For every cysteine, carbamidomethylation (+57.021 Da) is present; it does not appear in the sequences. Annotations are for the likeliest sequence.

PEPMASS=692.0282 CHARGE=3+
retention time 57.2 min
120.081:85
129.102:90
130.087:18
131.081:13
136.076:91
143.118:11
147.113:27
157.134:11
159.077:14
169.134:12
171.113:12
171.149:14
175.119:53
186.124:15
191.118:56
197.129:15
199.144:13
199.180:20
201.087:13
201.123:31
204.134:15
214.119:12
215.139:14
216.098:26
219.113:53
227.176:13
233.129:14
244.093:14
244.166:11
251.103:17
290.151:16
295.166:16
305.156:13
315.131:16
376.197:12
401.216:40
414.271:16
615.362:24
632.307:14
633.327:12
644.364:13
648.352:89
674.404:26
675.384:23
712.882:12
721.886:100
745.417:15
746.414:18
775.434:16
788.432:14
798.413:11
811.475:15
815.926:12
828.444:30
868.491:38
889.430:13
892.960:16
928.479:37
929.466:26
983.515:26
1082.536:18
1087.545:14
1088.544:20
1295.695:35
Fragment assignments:
m/z 175.119: y1 +R
m/z 401.216: y3 +PE
m/z 811.475: y7
m/z 868.491: y8 +G
m/z 983.515: y9 +D
m/z 1295.695: y12 +PSK
m/z 648.352: y12²⁺
m/z 721.886: y13²⁺ +F
m/z 828.444: y15²⁺ +NV
m/z 892.960: y16²⁺ +E
m/z 928.479: y17²⁺ +A
m/z 219.113: b2 +AF
m/z 290.151: b3 +A
m/z 632.307: b6 +ENV
m/z 712.882: y13-H2O²⁺
m/z 191.118: a2
m/z 169.134: int. PV-CO
m/z 186.124: int. NV-CO
m/z 197.129: int. PV
m/z 201.087: int. AE
m/z 201.123: int. VT
m/z 214.119: int. NV
m/z 215.139: int. TI
m/z 216.098: int. EN-CO
m/z 244.093: int. EN
m/z 315.131: int. AEN
m/z 120.081: imm. F
ID: AFAENVFPSKDGPVTIPER
Certainty: 0.99
Alternatives: none close
Modified residues: none
Molecular formula: C94H144N24O29
Calculated monoisotopic mass: 2073.0531 Da
Error: +4.7 ppm
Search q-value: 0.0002

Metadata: The enzyme used for digestion was trypsin. Fragmentation: HCD.